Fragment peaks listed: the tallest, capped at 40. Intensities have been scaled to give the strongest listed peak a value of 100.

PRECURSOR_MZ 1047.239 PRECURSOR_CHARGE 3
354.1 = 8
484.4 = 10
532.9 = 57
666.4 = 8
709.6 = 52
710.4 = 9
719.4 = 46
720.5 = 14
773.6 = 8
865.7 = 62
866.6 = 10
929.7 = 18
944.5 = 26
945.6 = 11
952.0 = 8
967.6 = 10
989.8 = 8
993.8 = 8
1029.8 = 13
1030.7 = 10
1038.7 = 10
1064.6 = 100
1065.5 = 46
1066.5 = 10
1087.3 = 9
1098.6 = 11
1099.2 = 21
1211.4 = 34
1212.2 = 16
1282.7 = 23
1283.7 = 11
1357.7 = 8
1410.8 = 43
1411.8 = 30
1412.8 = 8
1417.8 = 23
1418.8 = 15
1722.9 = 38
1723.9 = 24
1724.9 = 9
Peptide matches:
* (+42.01)-MLK(+304.21)PQPLQQPSQPQQPPPTQQAVAR | high
Modifications: acetylation on the N-terminus and a TMTpro tag on K3
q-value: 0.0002
Neutral mass: 3138.695 Da
Stretches of unproven order: P4-Q5, P6-L7, P10-S11, P13-Q15, P17-R25
Fragment assignments: y9^2 484.4, y10^2 532.9, y13^2 709.6, b3 719.4, b3 13C 720.5, y14^2 773.6, y16^2 865.7, y17^2 929.7, b5 944.5, b5 13C 945.6, y23^3 952.0, y9 967.6, y24^3 989.8, y18^2 993.8, b15-H2O^2 1029.8, b15^2 1038.7, y10 1064.6, y10 13C 1065.5, b16^2 1087.3, y20^2 1098.6, y22^2 1211.4, b8 1282.7, b8 13C 1283.7, b9 1410.8, b9 13C 1411.8, y13 1417.8, y13 13C 1418.8, b12 1722.9, b12 13C 1723.9

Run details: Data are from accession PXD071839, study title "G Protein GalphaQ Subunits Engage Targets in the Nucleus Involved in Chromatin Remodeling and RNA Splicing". Material from Homo sapiens was analysed. Sample details: strain: HEK293A; material: cells; extract: streptavidin pulldown of biotinylated proteins; multiplexed conditions: Galphaq(Q209L)-TurboID, Galphaq(wild type)-TurboID, TurboID-CaaX control. Cleavage enzyme: trypsin. Instrument: Orbitrap Fusion (fragmentation by CID). MS2 resolution: low (0.5 m/z tolerance).